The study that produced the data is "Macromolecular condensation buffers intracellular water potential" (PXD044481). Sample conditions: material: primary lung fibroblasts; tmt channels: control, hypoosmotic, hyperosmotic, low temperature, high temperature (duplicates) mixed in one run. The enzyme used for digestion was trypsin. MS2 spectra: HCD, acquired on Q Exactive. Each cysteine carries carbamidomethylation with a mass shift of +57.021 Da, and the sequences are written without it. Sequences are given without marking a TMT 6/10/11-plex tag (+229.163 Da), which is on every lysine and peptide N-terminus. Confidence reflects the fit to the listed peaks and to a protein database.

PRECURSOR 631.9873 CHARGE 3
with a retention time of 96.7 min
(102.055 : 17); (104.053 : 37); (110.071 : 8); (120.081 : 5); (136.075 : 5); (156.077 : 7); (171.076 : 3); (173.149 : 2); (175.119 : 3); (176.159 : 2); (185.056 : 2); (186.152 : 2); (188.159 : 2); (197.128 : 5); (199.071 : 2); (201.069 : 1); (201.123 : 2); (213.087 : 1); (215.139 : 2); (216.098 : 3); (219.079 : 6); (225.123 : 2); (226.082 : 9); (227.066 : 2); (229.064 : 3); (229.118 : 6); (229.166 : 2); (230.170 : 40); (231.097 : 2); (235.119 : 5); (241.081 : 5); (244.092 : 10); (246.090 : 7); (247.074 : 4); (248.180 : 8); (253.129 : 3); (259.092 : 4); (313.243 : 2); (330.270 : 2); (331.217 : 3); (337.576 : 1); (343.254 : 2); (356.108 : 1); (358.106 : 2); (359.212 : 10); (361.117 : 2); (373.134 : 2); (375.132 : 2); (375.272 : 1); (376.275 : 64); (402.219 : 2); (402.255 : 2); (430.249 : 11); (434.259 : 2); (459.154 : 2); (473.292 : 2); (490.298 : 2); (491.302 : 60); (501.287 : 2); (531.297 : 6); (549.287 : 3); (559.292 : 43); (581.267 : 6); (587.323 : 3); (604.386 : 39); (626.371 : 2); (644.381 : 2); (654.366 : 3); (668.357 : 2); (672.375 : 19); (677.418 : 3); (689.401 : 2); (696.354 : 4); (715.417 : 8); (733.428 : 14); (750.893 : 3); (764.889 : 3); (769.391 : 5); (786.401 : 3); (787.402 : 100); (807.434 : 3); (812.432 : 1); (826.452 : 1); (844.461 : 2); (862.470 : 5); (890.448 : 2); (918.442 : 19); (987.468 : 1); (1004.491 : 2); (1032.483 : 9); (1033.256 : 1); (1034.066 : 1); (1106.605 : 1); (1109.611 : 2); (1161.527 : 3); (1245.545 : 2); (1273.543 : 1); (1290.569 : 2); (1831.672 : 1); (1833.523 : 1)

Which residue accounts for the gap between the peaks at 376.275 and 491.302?
Between the peaks lies a gap of 115.027, matching aspartate (D), for which the residue mass is 115.027.

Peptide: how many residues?
Its length is 12 residues.

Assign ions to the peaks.
102.055 -> Imm-E, 104.053 -> Imm-M, 201.123 -> internal-LD-CO, 216.098 -> internal-NE-CO, 219.079 -> internal-DM-CO, 226.082 -> internal-NE-H2O, 229.118 -> internal-LD, 230.170 -> tag ion, 231.097 -> internal-EE-CO, 241.081 -> internal-EE-H2O, 244.092 -> internal-NE, 246.090 -> internal-MN, 247.074 -> internal-DM, 259.092 -> internal-EE, 331.217 -> a(1), 359.212 -> b(1), 361.117 -> internal-DMN, 373.134 -> internal-NEE, 375.132 -> internal-MNE, 376.275 -> y(1), 402.255 -> a(2), 430.249 -> b(2), 473.292 -> y(2)-H2O, 491.302 -> y(2), 531.297 -> a(3), 559.292 -> b(3), 604.386 -> y(3), 644.381 -> a(4), 654.366 -> b(4)-H2O, 672.375 -> b(4), 715.417 -> y(4)-H2O, 733.428 -> y(4), 769.391 -> b(5)-H2O, 787.402 -> b(5), 844.461 -> y(5)-H2O, 862.470 -> y(5), 890.448 -> a(6), 918.442 -> b(6), 1004.491 -> a(7), 1032.483 -> b(7), 1161.527 -> b(8), 1273.543 -> b(9)-NH3, 1290.569 -> b(9)

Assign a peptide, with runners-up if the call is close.
EAELDMNEELDK (confidence 99%)